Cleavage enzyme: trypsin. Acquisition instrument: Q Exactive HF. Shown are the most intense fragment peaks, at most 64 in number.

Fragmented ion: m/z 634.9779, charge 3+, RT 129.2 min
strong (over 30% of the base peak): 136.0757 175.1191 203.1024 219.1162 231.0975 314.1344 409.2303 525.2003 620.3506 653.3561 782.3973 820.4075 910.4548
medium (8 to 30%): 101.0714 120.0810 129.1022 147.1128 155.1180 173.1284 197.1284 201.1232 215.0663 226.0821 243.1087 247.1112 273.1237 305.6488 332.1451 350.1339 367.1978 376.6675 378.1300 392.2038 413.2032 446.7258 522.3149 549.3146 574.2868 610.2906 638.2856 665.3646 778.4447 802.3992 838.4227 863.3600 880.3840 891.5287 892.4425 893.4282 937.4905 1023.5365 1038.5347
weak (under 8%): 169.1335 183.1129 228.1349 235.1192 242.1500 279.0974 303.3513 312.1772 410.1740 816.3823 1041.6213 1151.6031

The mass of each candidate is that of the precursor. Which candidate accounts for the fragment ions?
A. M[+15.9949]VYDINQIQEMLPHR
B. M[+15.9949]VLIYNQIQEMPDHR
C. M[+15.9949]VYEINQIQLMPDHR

The peptide is M[+15.9949]VYDINQIQEMLPHR (A).

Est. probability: 99%
Marked peaks:
- 409.23: y3
- 910.45: y7
- 219.12: a2
- 782.40: y6
- 175.12: y1
- 525.20: b4
- 136.08: immonium Y
- 653.36: y5
- 522.31: y4
- 1023.54: y8
- 893.43: y7-NH3
- 247.11: b2
- 638.29: b5
- 880.38: b7
- 243.11: int(NQ)
- 392.20: y3-NH3
- 446.73: y7-H2O(2+)
- 610.29: a5
- 574.29: b5-CH4SO
- 101.07: immonium Q
- 863.36: b7-NH3
- 892.44: y7-H2O
- 228.13: int(IN)
- 410.17: b3
- 242.15: int(QI)
- 183.11: b2-CH4SO
- 235.12: int(PH)
- 279.10: int(YD)
- 1151.60: y9
- 312.18: y2
- 816.38: b7-CH4SO